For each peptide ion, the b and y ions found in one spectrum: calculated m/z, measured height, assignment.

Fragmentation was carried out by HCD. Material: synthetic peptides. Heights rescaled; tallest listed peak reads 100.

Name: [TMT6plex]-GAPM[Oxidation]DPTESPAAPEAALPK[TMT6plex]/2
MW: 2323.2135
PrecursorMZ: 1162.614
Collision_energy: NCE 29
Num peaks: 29
287.192 3 b1
358.229 18 b2
376.276 4 y1
473.328 100 y2
586.413 15 y3
602.317 3 b4
657.450 8 y4
717.344 49 b5
728.487 8 y5
804.446 1 y14++
915.444 2 b7
954.582 32 y7
984.003 5 y17++
1025.619 7 y8
1044.487 10 b8
1096.656 1 y9
1131.519 12 b9
1193.709 17 y10
1280.741 9 y11
1299.609 5 b11
1370.646 20 b12
1409.784 2 y12
1596.741 2 b14
1607.884 29 y14
1667.778 2 b15
1722.911 2 y15
1738.816 5 b16
1851.900 10 b17
1966.999 2 y17

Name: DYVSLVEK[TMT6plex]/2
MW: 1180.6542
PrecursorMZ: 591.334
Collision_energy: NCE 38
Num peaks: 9
279.098 78 b2
376.276 84 y1
378.166 16 b3
465.198 8 b4
505.318 100 y2
604.387 98 y3
717.471 28 y4
804.503 73 y5
903.571 6 y6

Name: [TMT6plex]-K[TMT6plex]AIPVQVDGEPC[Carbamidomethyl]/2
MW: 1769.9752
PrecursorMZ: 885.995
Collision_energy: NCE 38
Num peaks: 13
179.048 38 y1
276.101 100 y2
548.368 21 b6++
587.428 18 b1
597.902 3 b7++
655.416 7 b8++
658.465 28 b2
683.927 3 b9++
748.448 1 b10++
771.549 25 b3
967.670 5 b5
1095.729 3 b6
1309.824 1 b8

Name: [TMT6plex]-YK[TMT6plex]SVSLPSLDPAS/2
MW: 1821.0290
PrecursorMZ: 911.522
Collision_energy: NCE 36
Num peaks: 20
177.087 6 y2
274.140 88 y3
389.167 13 y4
393.234 8 b1
568.858 82 b6++
617.384 9 b7++
660.900 47 b8++
686.336 10 y7
717.442 7 b9++
750.491 13 b2
774.956 100 b10++
823.482 2 b11++
837.523 13 b3
859.000 1 b12++
936.592 17 b4
1023.624 42 b5
1136.708 30 b6
1320.793 6 b8
1433.877 2 b9
1548.904 7 b10